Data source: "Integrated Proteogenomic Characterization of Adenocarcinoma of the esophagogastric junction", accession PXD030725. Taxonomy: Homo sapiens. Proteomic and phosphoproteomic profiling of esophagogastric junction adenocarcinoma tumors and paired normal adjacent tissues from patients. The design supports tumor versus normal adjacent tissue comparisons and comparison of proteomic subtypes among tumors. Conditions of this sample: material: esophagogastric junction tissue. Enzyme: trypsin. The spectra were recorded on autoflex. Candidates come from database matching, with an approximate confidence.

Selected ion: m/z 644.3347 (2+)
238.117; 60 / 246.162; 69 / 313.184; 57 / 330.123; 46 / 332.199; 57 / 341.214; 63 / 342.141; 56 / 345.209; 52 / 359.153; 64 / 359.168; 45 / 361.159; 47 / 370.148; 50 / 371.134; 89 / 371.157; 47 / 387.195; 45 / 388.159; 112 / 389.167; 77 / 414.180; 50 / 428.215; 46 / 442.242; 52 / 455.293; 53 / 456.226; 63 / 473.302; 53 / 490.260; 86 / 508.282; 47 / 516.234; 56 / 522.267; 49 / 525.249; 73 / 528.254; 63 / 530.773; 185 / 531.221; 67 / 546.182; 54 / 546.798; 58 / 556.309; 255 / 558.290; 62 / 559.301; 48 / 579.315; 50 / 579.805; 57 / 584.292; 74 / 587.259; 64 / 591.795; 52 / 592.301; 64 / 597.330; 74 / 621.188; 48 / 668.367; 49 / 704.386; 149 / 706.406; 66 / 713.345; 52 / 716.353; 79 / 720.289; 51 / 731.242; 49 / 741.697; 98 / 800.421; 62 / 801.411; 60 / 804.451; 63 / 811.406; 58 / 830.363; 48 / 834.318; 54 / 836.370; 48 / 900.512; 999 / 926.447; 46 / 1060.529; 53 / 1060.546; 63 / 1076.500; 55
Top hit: NLC[Carbamidomethyl]PVGSSKPTK (0.90)
Formula: C54H94N16O18S; Calculated monoisotopic mass: 1286.6653 Da; Explained intensity: 42%; Backbone bonds with an ion: 5 of 11; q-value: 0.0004; Taxon: Homo sapiens; Observed mass: 1286.655 Da
Peaks accounted for: 345.209 -> y3, 473.302 -> y4, 704.386 -> y7, 900.512 -> y9, 1060.546 -> y10, 530.773 -> y10++, 388.159 -> b3, 584.292 -> b5, 455.293 -> y4-H2O, 442.242 -> y9-NH3++, 522.267 -> y10-NH3++, 370.148 -> b3-H2O, 371.134 -> b3-NH3, 926.447 -> b9-NH3, 313.184 -> SKP internal, 414.180 -> C[Carbamidomethyl]PVG internal